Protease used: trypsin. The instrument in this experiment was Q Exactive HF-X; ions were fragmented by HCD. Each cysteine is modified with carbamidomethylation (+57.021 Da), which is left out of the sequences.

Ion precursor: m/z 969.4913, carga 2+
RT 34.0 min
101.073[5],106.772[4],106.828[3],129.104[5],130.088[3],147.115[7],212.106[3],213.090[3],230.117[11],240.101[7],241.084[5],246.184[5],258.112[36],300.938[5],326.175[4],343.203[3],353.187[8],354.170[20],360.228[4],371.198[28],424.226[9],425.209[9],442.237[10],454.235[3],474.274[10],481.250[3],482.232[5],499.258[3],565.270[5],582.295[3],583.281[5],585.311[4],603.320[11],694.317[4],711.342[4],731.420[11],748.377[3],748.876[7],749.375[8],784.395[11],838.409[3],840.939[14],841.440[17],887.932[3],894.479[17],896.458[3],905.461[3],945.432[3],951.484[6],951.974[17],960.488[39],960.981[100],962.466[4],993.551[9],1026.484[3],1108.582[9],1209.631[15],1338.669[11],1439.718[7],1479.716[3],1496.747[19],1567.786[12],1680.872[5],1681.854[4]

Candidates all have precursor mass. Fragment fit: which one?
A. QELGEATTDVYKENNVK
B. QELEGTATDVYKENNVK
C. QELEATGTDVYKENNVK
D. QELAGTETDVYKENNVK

Answer D: QELAGTETDVYKENNVK.

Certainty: near certain
Peak annotations: {"101.073": "a1", "129.104": "y1-18", "130.088": "y1-17", "147.115": "y1", "230.117": "a2", "240.101": "b2-18", "241.084": "b2-17", "246.184": "y2", "258.112": "b2", "343.203": "a3", "353.187": "b3-18", "354.170": "b3-17", "360.228": "y3", "371.198": "b3", "424.226": "b4-18", "425.209": "b4-17", "442.237": "b4", "474.274": "y4", "481.250": "b5-18", "482.232": "b5-17", "499.258": "b5", "582.295": "b6-18", "583.281": "b6-17", "585.311": "y5-18", "603.320": "y5", "711.342": "b7-18", "731.420": "y6", "748.876": "y13(2+)", "749.375": "y13(2+) M+1", "784.395": "y14(2+)", "840.939": "y15(2+)", "841.440": "y15(2+) M+1", "887.932": "b16-17(2+)", "894.479": "y7", "896.458": "y16-18(2+)", "905.461": "y16(2+)", "945.432": "b9", "960.488": "precursor-18(2+)", "960.981": "precursor-17(2+)", "993.551": "y8", "1026.484": "b10-18", "1108.582": "y9", "1209.631": "y10", "1338.669": "y11", "1439.718": "y12", "1479.716": "y13-17", "1496.747": "y13", "1567.786": "y14", "1680.872": "y15"}